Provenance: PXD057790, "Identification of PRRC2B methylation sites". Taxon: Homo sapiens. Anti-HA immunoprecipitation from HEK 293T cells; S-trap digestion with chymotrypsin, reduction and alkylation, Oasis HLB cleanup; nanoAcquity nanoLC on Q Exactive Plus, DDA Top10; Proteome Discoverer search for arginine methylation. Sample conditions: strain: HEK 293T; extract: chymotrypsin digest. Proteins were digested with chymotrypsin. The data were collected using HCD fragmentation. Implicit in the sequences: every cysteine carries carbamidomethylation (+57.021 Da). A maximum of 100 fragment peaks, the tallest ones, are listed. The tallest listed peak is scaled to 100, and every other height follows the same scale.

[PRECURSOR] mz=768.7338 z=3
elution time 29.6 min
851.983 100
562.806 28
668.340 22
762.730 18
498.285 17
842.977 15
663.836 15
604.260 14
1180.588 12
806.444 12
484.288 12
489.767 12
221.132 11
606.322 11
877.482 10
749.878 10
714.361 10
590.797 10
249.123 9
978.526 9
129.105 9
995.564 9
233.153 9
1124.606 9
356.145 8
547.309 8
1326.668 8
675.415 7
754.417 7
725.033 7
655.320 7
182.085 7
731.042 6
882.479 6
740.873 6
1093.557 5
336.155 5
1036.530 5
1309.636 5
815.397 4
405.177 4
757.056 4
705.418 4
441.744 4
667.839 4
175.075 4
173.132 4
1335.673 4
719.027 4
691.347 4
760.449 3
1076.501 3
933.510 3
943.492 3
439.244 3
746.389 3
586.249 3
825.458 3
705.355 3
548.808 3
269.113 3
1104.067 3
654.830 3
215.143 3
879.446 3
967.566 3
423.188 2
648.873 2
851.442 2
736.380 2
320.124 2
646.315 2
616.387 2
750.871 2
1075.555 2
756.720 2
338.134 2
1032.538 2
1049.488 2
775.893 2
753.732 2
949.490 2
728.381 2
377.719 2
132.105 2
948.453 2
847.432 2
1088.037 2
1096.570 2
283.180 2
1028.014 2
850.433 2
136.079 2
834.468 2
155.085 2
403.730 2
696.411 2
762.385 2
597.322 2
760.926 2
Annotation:
547.309 → y5
806.444 → y7 +MK
403.730 → y7(2+)
877.482 → y8 +A
439.244 → y8(2+)
978.526 → y9 +T
489.767 → y9(2+)
1093.557 → y10 +D
1180.588 → y11 +S
590.797 → y11(2+)
1309.636 → y12 +E
655.320 → y12(2+)
775.893 → y15(2+) +AGL
1075.555 → y20(2+)
1104.067 → y21(2+) +G
736.380 → y21(3+)
754.417 → b7
825.458 → b8 +A
882.479 → b9 +G
441.744 → b9(2+)
995.564 → b10 +L
498.285 → b10(2+)
1124.606 → b11 +E
562.806 → b11(2+)
606.322 → b12(2+) +S
1326.668 → b13 +D
663.836 → b13(2+)
714.361 → b14(2+) +T
749.878 → b15(2+) +A
815.397 → b16(2+) +M
879.446 → b17(2+) +K
943.492 → b18(2+) +K
1036.530 → b20(2+) +GE
646.315 → y12-H2O(2+)
597.322 → b12-H2O(2+)
654.830 → b13-H2O(2+)
705.355 → b14-H2O(2+)
740.873 → b15-H2O(2+)
1028.014 → b20-NH3(2+)
967.566 → a10
762.730 → p-H2O(3+)
Likeliest peptide: PGKLRSDAGLESDTAMKKGETL (99%)
Mods: none
Calculated monoisotopic mass: 2303.1791 Da
Matched intensity: 45%
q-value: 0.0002
Protein match: Nucleolar RNA helicase 2 (DDX21, Q9NR30)
Organism: Homo sapiens
Measured neutral mass: 2303.180 Da
Order not shown by the fragments: K3-D7, G19-E20, T21-L22